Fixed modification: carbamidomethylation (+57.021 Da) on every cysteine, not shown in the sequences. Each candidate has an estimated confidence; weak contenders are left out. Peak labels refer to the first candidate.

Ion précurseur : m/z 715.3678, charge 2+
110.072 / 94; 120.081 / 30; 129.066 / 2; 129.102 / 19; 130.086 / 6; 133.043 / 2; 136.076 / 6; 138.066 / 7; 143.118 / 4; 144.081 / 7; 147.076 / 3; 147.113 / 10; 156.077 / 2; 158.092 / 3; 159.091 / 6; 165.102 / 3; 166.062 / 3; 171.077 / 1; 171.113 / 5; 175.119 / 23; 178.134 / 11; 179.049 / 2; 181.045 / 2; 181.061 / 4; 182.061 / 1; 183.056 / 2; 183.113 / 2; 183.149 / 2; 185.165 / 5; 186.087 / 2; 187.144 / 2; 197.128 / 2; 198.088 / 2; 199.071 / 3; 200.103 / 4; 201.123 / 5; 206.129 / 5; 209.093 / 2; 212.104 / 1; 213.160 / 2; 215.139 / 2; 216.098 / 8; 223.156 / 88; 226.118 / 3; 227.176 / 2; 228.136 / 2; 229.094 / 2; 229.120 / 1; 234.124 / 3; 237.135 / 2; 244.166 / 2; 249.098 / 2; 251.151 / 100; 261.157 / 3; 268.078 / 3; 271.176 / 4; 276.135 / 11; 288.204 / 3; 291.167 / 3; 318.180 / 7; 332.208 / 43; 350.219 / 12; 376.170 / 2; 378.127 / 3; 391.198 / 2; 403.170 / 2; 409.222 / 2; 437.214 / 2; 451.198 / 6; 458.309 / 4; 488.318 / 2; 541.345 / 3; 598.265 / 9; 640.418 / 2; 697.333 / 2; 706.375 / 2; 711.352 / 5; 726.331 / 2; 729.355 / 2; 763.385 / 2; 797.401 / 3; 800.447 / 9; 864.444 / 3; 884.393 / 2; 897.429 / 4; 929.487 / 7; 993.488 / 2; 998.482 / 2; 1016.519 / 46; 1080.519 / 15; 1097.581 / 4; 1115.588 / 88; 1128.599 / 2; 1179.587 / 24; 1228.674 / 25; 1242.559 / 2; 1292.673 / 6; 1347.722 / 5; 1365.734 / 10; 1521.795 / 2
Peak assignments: 110.072 = immonium H | 133.043 = immonium C(cam) | 143.118 = GL-CO internal | 158.092 = y(1)-NH3 | 171.113 = GL internal | 175.119 = y(1) | 185.165 = LV-CO internal | 213.160 = LV internal | 223.156 = a(2) | 227.176 = LL internal | 251.151 = b(2) | 271.176 = y(2)-NH3 | 288.204 = y(2) | 332.208 = b(3)-H2O | 350.219 = b(3) | 458.309 = y(4) | 541.345 = y(5)-CH4SO | 640.418 = y(6)-CH4SO | 726.331 = b(6) | 800.447 = y(7)-CH4SO | 864.444 = y(7) | 929.487 = y(8)-CH4SO | 993.488 = y(8) | 1016.519 = y(9)-CH4SO | 1080.519 = y(9) | 1115.588 = y(10)-CH4SO | 1179.587 = y(10) | 1228.674 = y(11)-CH4SO | 1292.673 = y(11)
Candidate peptides:
- HLVSECVM(ox)GLLR (99%)
Modifications: oxidation on M8 | Chemical formula: C60H104N18O18S2 | Calculated monoisotopic mass: 1428.7217 Da | Mass error: -0.5 ppm | Backbone bonds with an ion: 9 of 11 | Stretches of unproven order: V7-M8, G9-L10

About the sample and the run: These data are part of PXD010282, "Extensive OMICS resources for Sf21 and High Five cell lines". Species in the dataset: Spodoptera frugiperda and Trichoplusia ni. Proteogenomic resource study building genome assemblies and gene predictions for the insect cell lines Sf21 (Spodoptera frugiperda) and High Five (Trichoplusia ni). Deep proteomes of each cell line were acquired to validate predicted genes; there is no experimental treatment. Sample conditions: strain: Sf21; material: cells; extract: tryptic peptides, high pH reversed-phase prefractionated; method: MaxQuant Andromeda peak list, HCD FTMS. The digest was prepared with trypsin. Fragments with a clear isotope pattern were recalculated as singly charged ions.